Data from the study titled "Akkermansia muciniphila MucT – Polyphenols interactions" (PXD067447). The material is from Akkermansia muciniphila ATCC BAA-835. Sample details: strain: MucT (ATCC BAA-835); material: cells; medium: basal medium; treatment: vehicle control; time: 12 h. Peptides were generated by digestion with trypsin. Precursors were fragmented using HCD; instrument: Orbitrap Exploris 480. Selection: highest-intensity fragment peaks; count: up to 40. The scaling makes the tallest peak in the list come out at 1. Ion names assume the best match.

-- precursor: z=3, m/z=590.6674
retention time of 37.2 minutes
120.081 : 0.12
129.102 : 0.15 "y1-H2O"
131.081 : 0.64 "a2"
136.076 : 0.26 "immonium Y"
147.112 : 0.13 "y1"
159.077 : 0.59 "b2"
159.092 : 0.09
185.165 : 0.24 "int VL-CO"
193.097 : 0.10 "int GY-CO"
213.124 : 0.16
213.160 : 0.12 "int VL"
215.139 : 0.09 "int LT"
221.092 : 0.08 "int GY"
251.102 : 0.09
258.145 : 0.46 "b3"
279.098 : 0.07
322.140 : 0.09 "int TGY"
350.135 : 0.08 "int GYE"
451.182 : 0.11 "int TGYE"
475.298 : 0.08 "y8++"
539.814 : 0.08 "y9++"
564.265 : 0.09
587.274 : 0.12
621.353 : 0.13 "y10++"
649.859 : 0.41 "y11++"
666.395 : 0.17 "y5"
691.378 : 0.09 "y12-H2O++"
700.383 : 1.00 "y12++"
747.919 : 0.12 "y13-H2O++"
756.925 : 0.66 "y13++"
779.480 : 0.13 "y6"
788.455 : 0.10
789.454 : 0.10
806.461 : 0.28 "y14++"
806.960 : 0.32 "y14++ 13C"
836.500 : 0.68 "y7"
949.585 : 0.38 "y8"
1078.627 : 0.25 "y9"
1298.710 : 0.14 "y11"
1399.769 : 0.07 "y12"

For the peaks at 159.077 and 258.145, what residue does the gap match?
Spacing 99.068 -> valine (V), residue mass 99.068.

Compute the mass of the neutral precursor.
(m/z − 1.00728) × 3 = 1768.980 Da.

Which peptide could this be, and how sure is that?
SAVLTGYELGLSRYLK
Confidence in the match: 99%
Could also be: -